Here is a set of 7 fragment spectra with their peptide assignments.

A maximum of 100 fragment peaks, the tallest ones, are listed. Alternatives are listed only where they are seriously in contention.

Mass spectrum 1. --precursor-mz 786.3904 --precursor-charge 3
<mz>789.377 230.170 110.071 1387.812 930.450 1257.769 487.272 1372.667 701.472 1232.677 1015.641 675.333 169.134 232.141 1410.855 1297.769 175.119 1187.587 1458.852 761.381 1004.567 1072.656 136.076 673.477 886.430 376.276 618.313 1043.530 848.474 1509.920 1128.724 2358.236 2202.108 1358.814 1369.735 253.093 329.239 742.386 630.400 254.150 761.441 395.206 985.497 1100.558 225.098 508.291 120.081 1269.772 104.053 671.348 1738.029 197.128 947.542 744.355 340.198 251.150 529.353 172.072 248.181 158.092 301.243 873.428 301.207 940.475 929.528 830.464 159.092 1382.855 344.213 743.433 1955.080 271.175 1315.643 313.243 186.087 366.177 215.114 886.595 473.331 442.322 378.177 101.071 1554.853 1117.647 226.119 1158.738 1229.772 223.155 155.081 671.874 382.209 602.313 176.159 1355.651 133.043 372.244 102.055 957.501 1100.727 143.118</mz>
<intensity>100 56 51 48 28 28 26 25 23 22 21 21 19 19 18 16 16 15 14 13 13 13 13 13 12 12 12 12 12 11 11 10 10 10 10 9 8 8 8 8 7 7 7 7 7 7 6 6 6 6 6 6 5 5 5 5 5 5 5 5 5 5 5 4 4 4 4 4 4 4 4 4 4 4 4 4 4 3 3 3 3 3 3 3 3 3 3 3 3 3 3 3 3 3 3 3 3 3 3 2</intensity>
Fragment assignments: 175.119 (y1 +R); 232.141 (y2 +G); 395.206 (y3 +Y); 508.291 (y4 +L); 671.348 (y5 +Y); 742.386 (y6 +A); 873.428 (y7 +M); 930.450 (y8 +G); 1043.530 (y9 +L); 1100.558 (y10 +G); 1187.587 (y11 +S); 1315.643 (y12 +Q); 1372.667 (y13 +G); 301.207 (b1 +[TMT6plex]-A); 372.244 (b2 +A); 487.272 (b3 +D); 618.313 (b4 +M); 675.333 (b5 +G); 789.377 (b6 +N); 886.430 (b7 +P); 985.497 (b8 +V); 158.092 (y1-NH3); 215.114 (y2-NH3); 378.177 (y3-NH3); 1355.651 (y13-NH3); 761.381 (a6); 957.501 (a8); 254.150 (int PVG); 382.209 (int PVGQ); 101.071 (imm. Q); 104.053 (imm. M); 136.076 (imm. Y); 230.170 (whole tag)
Peptide call: [TMT6plex]-AADMGNPVGQSGLGMAYLYGR, confident, 99%
Monoisotopic mass: 2356.1507 Da; Precursor mass error: -0.6 ppm; Explained intensity: 44%; Protein match: Protein sel-1 homolog 1 (SEL1L, Q9UBV2); Precursor neutral mass: 2356.149 Da

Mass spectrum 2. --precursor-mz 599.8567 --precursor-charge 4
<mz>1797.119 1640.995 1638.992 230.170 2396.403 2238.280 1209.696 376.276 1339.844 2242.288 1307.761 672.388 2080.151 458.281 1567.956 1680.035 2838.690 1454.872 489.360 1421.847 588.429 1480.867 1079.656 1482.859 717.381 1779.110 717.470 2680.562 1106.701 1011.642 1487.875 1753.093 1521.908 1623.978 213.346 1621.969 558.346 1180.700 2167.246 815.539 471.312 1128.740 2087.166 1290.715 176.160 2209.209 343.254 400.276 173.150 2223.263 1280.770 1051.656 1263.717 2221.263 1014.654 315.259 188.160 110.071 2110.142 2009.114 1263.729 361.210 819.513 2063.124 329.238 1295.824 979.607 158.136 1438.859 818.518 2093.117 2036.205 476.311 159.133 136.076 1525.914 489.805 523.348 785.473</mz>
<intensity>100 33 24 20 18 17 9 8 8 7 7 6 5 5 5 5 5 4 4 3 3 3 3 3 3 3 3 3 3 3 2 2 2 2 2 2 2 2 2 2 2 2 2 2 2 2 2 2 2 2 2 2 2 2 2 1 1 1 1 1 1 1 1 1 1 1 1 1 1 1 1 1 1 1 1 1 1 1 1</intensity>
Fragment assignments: 376.276 (y1 +K[TMT6plex]); 1106.701 (y5); 1680.035 (y8 +TK[TMT6plex]D); 2036.205 (y11 +LQD); 361.210 (b1 +[TMT6plex]-M); 717.381 (b4 +LQD); 1290.715 (b7 +TK[TMT6plex]D); 2396.403 (precursor); 230.170 (whole tag)
Peptide call: [TMT6plex]-MLQDTK[TMT6plex]DIMK[TMT6plex]EK[TMT6plex], probable, 90%
Monoisotopic mass: 2395.3990 Da; Precursor mass error: -0.6 ppm; Explained intensity: 15%; Protein match: Actin-binding protein WASF2 (WASF2, Q9Y6W5); Precursor neutral mass: 2395.398 Da

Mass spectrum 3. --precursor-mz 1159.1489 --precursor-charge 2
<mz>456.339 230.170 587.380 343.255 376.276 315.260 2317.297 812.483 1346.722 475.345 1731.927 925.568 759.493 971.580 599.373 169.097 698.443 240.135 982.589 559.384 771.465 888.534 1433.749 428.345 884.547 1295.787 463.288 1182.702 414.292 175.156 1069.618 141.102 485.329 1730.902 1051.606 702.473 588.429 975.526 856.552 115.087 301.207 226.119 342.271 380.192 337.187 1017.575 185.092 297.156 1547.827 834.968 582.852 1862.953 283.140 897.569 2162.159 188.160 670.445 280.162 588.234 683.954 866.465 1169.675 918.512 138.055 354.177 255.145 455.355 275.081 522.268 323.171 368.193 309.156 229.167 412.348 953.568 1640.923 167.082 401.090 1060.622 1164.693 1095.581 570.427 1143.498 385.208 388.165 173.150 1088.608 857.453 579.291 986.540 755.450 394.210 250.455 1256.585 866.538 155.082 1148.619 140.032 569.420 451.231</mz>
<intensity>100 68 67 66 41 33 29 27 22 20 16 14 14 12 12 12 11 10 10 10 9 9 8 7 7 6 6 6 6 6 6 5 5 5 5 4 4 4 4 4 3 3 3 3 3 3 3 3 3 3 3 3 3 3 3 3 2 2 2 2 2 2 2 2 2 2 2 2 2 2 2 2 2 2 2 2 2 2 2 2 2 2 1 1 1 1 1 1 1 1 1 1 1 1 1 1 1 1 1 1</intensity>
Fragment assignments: 376.276 (y1 +K[TMT6plex]); 475.345 (y2 +V); 588.429 (y3 +I); 702.473 (y4 +N); 759.493 (y5 +G); 888.534 (y6 +E); 1017.575 (y7 +E); 1148.619 (y8 +M); 1346.722 (y10 +PT); 1433.749 (y11 +S); 343.255 (b1 +[TMT6plex]-I); 456.339 (b2 +L); 587.380 (b3 +M); 771.465 (b5 +PS); 884.547 (b6 +L); 971.580 (b7 +S); 1169.675 (b9 +PT); 857.453 (y14-NH3²⁺); 866.538 (b6-H2O); 953.568 (b7-H2O); 315.260 (a1); 428.345 (a2); 559.384 (a3); 856.552 (a6); 2317.297 (precursor); 167.082 (int PS-H2O); 185.092 (int PS); 385.208 (int PSLS); 588.234 (int PTMEE); 230.170 (whole tag)
Peptide call: [TMT6plex]-ILMPSLSPTMEEGNIVK[TMT6plex], confident, 99%
Monoisotopic mass: 2316.2839 Da; Precursor mass error: -0.3 ppm; Explained intensity: 67%; Protein match: Pyruvate dehydrogenase protein X component, mitochondrial (PDHX, O00330); Precursor neutral mass: 2316.283 Da

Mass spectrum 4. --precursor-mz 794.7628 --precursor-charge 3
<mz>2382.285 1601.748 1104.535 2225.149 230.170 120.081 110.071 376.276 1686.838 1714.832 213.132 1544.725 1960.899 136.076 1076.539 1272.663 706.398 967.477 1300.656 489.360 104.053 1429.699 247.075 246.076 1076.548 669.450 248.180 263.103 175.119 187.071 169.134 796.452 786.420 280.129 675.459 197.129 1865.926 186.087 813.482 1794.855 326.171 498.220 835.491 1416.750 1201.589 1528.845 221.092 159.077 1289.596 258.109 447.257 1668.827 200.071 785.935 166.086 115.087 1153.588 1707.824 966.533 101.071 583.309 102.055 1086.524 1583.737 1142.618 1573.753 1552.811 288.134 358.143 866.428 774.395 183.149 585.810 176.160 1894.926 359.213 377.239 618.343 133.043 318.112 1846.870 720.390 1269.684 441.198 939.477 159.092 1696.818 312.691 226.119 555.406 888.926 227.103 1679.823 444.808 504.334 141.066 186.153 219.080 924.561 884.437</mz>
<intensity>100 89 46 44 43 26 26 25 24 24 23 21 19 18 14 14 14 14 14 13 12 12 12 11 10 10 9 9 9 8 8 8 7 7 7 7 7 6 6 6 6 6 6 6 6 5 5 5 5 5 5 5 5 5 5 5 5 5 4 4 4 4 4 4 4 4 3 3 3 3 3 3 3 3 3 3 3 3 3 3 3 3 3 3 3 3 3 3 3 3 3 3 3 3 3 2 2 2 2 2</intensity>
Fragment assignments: 376.276 (y1 +K[TMT6plex]); 489.360 (y2 +L); 675.459 (y4 +SV); 835.491 (y5 +C[Carbamidomethyl]); 966.533 (y6 +M); 359.213 (b1 +[TMT6plex]-E); 813.482 (b5); 585.810 (b8²⁺ +PME); 1269.684 (b9 +V); 1416.750 (b10 +F); 774.395 (b11²⁺ +M); 1707.824 (b12 +C[Carbamidomethyl]); 1794.855 (b13 +S); 796.452 (b5-NH3); 447.257 (b6-NH3²⁺); 1153.588 (b8-NH3); 888.926 (b13-H2O²⁺); 1679.823 (a12); 2382.285 (precursor); 102.055 (imm. E); 104.053 (imm. M); 120.081 (imm. F); 133.043 (imm. C(cam)); 230.170 (whole tag)
Peptide call: [TMT6plex]-ELNARPMEVFMC[Carbamidomethyl]SVLK[TMT6plex], probable, 90%
Monoisotopic mass: 2381.2675 Da; Precursor mass error: -0.4 ppm; Explained intensity: 30%; Protein match: Small COPII coat GTPase SAR1A (SAR1A, Q9NR31); Precursor neutral mass: 2381.267 Da

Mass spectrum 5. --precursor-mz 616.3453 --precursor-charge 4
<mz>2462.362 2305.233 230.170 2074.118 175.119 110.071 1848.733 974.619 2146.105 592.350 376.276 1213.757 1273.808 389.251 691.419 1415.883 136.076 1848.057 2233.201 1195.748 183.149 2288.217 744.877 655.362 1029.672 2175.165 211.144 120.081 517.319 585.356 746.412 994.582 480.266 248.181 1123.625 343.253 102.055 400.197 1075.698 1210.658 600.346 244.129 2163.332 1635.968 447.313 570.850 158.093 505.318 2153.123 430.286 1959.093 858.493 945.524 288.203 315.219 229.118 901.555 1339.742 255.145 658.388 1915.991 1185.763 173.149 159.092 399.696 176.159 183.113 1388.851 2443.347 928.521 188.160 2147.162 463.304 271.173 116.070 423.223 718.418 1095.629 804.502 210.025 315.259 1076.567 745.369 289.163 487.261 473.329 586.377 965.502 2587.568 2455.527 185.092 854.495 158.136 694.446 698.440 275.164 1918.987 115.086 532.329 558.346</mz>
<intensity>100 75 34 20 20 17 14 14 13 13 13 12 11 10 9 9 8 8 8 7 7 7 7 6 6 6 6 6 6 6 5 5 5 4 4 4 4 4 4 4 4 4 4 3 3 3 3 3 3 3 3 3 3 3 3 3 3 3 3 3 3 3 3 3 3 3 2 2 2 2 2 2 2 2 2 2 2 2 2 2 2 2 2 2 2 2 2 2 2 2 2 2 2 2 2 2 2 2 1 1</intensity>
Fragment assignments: 175.119 (y1 +R); 288.203 (y2 +L); 389.251 (y3 +T); 974.619 (y6 +LK[TMT6plex]D); 1339.742 (y9 +SYD); 994.582 (b4); 1123.625 (b5 +E); 1210.658 (b6 +S); 744.877 (b8²⁺ +YD); 1959.093 (b10 +LK[TMT6plex]); 2074.118 (b11 +D); 2175.165 (b12 +T); 158.093 (y1-NH3); 271.173 (y2-NH3); 244.129 (y4-NH3²⁺); 1095.629 (a5); 2147.162 (a12); 2462.362 (precursor); 102.055 (imm. E); 120.081 (imm. F); 136.076 (imm. Y); 230.170 (whole tag)
Peptide call: [TMT6plex]-FK[TMT6plex]MEESYDLK[TMT6plex]DTLR, confident, 99%
Monoisotopic mass: 2461.3495 Da; Precursor mass error: +1.0 ppm; Explained intensity: 40%; Protein match: Serpin B4 (SERPINB4, P48594); Precursor neutral mass: 2461.352 Da

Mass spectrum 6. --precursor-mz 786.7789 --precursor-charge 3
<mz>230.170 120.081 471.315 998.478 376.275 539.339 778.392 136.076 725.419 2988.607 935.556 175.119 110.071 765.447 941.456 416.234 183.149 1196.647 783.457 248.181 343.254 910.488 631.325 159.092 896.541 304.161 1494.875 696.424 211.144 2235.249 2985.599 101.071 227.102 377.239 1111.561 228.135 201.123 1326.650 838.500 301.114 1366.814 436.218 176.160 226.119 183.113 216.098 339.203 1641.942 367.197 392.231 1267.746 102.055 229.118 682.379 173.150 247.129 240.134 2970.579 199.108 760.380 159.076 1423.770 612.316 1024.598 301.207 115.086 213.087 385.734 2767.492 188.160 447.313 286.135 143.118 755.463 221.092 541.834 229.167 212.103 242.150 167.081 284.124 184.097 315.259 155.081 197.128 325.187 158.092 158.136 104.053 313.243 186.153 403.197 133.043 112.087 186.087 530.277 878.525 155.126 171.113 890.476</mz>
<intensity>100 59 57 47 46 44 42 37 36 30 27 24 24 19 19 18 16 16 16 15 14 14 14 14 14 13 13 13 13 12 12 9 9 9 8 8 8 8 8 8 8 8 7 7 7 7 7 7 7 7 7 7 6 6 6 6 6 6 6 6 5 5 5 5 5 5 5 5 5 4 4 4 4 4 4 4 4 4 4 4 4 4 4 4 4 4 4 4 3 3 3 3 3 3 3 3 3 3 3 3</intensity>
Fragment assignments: 376.275 (y1 +K[TMT6plex]); 539.339 (y2 +Y); 725.419 (y3 +W); 838.500 (y4 +L); 935.556 (y5 +P); 343.254 (b1 +[TMT6plex]-I); 471.315 (b2 +Q); 696.424 (b4 +PQ); 783.457 (b5 +S); 896.541 (b6 +L); 1024.598 (b7 +Q); 1196.647 (b9 +GD); 1423.770 (b11 +LN); 765.447 (b5-H2O); 878.525 (b6-H2O); 315.259 (a1); 755.463 (a5); 301.114 (int QGD); 325.187 (int LNP); 101.071 (imm. Q); 136.076 (imm. Y); 159.092 (imm. W); 230.170 (whole tag)
Peptide call: [TMT6plex]-IQPQSLQGDLNPLWYK[TMT6plex], confident, 99%
Monoisotopic mass: 2357.3149 Da; Precursor mass error: -0.0 ppm; Explained intensity: 42%; Protein match: Protein kintoun (DNAAF2, Q9NVR5); Precursor neutral mass: 2357.315 Da

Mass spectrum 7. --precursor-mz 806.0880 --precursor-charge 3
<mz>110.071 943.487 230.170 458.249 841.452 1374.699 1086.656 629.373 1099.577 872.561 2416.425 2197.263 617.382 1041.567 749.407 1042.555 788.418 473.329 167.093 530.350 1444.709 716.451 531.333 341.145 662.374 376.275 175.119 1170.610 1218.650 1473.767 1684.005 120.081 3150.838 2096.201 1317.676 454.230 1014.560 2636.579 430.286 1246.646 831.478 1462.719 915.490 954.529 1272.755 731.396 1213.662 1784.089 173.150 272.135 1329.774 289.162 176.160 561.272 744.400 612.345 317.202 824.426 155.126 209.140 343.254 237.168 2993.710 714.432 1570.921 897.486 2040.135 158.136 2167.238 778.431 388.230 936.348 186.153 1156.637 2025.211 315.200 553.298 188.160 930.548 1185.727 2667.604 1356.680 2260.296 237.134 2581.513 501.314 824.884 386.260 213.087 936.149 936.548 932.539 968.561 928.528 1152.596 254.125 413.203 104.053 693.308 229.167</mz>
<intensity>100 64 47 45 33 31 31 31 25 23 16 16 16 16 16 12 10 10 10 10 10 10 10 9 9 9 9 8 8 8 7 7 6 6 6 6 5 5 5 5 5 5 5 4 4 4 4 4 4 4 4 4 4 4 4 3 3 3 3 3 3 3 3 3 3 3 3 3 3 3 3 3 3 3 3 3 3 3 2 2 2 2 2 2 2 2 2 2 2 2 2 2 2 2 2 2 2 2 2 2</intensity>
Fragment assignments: 175.119 (y1 +R); 289.162 (y2 +N); 388.230 (y3 +V); 501.314 (y4 +L); 629.373 (y5 +Q); 744.400 (y6 +D); 841.452 (y7 +P); 954.529 (y8 +L); 1041.567 (y9 +S); 1170.610 (y10 +E); 1317.676 (y11 +F); 1374.699 (y12 +G); 1473.767 (y13 +V); 317.202 (b1 +[TMT6plex]-S); 430.286 (b2 +L); 531.333 (b3 +T); 662.374 (b4 +M); 749.407 (b5 +S); 943.487 (b7 +GH); 1042.555 (b8 +V); 1099.577 (b9 +G); 1246.646 (b10 +F); 1462.719 (b12 +ES); 272.135 (y2-NH3); 612.345 (y5-NH3); 824.426 (y7-NH3); 1152.596 (y10-H2O); 1356.680 (y12-H2O); 731.396 (b5-H2O); 1444.709 (b12-H2O); 915.490 (a7); 1014.560 (a8); 1218.650 (a10); 209.140 (int HV-CO); 213.087 (int PD); 237.134 (int HV); 341.145 (int PDQ); 413.203 (int SLPD); 454.230 (int LPDQ); 553.298 (int PDQLV); 104.053 (imm. M); 110.071 (imm. H); 120.081 (imm. F); 230.170 (whole tag)
Peptide call: [TMT6plex]-SLTMSGHVGFESLPDQLVNR, confident, 99%
Monoisotopic mass: 2415.2419 Da; Precursor mass error: +0.1 ppm; Explained intensity: 61%; Protein match: Septin-10 (SEPTIN10, Q9P0V9); Precursor neutral mass: 2415.242 Da

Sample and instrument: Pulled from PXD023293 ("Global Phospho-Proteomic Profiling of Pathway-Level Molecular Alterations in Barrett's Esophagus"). Sampled organism(s): Homo sapiens. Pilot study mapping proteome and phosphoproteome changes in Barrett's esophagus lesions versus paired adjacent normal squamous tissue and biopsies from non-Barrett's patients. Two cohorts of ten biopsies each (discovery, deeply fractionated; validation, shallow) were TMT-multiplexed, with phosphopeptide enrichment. The sample was digested using trypsin. Measurements were performed with Q Exactive HF-X as the instrument. Fragment m/z values are singly charged equivalents where a charge could be assigned, and as recorded otherwise.